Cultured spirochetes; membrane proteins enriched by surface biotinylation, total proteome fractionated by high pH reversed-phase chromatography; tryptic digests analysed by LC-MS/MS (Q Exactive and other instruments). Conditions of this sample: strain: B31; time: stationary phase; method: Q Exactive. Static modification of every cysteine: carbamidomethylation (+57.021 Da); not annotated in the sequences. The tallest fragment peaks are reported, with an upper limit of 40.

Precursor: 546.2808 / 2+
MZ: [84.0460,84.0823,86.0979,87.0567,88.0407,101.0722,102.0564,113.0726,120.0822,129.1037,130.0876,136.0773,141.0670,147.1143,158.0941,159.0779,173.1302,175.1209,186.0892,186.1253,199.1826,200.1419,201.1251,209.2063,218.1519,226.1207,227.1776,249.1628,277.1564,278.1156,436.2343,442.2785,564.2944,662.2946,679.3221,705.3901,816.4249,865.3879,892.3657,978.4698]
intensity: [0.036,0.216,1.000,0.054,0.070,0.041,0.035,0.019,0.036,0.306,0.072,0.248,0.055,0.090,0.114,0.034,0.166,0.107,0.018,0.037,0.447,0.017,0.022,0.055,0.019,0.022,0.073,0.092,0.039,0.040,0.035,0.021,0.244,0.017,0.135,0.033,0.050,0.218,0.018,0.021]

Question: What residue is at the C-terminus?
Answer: Arginine, written R.

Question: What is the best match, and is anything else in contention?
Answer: LIGEN[Deamidated]GAFNR
Assignment confidence: very high

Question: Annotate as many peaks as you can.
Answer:
y1 175.1209
y3 436.2343
y5 564.2944
y6 679.3221
y8 865.3879
y9 978.4698
b2 227.1776
y1-NH3 158.0941
y6-NH3 662.2946
a2 199.1826
imm(E-H2O) 84.0460
imm(L/I) 86.0979
imm(N) 87.0567
imm(E) 102.0564
imm(F) 120.0822